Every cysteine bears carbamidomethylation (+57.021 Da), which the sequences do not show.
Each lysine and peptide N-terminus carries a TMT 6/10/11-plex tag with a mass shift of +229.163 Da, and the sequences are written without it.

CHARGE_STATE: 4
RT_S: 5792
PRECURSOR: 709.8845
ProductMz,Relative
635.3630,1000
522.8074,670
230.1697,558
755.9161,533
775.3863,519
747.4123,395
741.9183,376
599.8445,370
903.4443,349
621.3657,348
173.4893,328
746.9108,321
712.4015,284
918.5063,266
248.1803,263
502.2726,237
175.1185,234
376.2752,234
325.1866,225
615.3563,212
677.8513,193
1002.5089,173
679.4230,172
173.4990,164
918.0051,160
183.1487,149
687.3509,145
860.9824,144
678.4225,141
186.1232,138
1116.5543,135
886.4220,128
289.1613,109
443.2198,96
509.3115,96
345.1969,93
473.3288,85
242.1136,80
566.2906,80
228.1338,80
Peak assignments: y1 = 175.1185, y2 = 289.1613, y4 = 502.2726, y5 = 615.3563, y6 = 775.3863, y7 = 903.4443, y8 = 1002.5089, y9 = 1116.5543, b1 = 345.1969, b5 = 687.3509, b6++ = 522.8074, b8++ = 599.8445, b9++ = 635.3630, b11++ = 712.4015, b12++ = 755.9161, b14++ = 860.9824, b15++ = 918.0051, y7-NH3 = 886.4220, b12-H2O++ = 746.9108, internal LN = 228.1338, internal PGS = 242.1136, internal PLN = 325.1866, internal PGSPLN = 566.2906, whole tag = 230.1697, b12-H2O++ isotope = 747.4123, b15++ isotope = 918.5063
Candidates, best first: {"DAAAEKPGAPGSPLNVQCLNVNR": "99%"}
Modifications: only the fixed ones | Molecular formula: C115[13C]8H204N34[15N]2O38S | Theoretical neutral mass: 2835.5067 Da | Bond coverage: 15 of 22 | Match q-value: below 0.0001 | Precursor neutral mass: 2835.509 Da | Order not fixed by the main ion series: A2-E5, P7-G8, P10-G11, P13-L14, N20-V21

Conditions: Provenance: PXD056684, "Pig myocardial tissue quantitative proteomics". The specimen is from Sus scrofa domesticus. Recorded for this sample: strain: Large White; material: myocardial tissue. The proteins had been digested by trypsin. Instrument = Orbitrap Fusion; fragmentation = HCD.